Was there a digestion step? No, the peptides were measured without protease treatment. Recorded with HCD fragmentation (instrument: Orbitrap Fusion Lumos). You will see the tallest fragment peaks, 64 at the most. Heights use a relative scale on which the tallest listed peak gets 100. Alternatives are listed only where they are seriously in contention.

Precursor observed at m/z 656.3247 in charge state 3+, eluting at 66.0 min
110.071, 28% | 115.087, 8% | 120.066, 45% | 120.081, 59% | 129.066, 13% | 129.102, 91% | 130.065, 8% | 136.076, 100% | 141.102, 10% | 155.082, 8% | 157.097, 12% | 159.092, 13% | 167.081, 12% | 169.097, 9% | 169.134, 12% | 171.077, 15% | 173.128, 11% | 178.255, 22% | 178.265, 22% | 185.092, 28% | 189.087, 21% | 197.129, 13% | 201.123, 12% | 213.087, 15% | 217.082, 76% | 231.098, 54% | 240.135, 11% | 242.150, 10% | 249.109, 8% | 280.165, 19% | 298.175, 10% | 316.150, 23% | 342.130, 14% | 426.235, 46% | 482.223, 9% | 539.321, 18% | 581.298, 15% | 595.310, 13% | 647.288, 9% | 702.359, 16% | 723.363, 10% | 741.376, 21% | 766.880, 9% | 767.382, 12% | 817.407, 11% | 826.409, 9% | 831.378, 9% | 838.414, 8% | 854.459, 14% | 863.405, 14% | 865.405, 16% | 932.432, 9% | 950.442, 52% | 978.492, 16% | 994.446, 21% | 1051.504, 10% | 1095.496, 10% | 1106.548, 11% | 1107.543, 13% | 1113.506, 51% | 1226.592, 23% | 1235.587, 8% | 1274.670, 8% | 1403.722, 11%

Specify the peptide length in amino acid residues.
Number of residues: 17.

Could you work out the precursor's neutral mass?
That works out to 1965.952 Da: (m/z − 1.00728) × 3.

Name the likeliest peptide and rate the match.
- TDVPSIQIYSSRELEET, 99%

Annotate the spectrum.
120.066 → y1
249.109 → y2
863.405 → y7
950.442 → y8
1113.506 → y9
1226.592 → y10
826.409 → y14^2
217.082 → b2
316.150 → b3
741.376 → b7
854.459 → b8
231.098 → y2-18
932.432 → y8-18
1095.496 → y9-18
817.407 → y14-18^2
482.223 → b5-18
595.310 → b6-18
723.363 → b7-18
189.087 → a2
157.097 → internal PS-28
167.081 → internal PS-18
169.134 → internal VP-28
173.128 → internal SI-28
185.092 → internal PS
197.129 → internal VP
201.123 → internal SI
242.150 → internal IQ
280.165 → internal PSI-18
298.175 → internal PSI
426.235 → internal PSIQ
539.321 → internal PSIQI
136.076 → Y immonium